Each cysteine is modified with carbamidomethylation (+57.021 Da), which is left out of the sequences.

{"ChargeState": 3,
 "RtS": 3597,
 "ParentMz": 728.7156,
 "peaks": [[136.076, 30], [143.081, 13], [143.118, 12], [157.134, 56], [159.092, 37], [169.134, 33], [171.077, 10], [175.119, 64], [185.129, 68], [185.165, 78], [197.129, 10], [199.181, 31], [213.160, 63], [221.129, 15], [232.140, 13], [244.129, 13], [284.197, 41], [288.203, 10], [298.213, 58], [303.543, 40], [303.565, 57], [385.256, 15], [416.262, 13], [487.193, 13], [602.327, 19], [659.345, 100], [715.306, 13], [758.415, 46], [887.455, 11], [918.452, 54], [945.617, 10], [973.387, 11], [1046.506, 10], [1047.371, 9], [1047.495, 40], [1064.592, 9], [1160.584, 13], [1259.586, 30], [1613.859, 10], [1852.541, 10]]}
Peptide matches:
* VLALWDKVNEEEVGGEALGR, almost certain
Formula: C96H154N26O32
Mass error: +1.2 ppm
Bond coverage: 10 of 19
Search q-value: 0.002
Organism: Equus caballus
Measured neutral mass: 2183.125 Da
Peptide ends: one end was not made by the enzyme
Order taken from the database: V1-L2, L4-V8, N9-E11, G15-E16, A17-L18
Ions assigned: 157.13 -> int LA-CO; 159.09 -> imm W; 175.12 -> y1; 185.13 -> int LA; 185.17 -> a2; 213.16 -> b2; 232.14 -> y2; 244.13 -> int DK; 284.20 -> b3; 298.21 -> int LAL; 416.26 -> y4; 602.33 -> y6; 659.35 -> y7; 758.42 -> y8; 887.46 -> y9; 1259.59 -> y12

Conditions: The analysed material came from Equus caballus. The proteins were cleaved with trypsin. These spectra were measured on Q Exactive HF.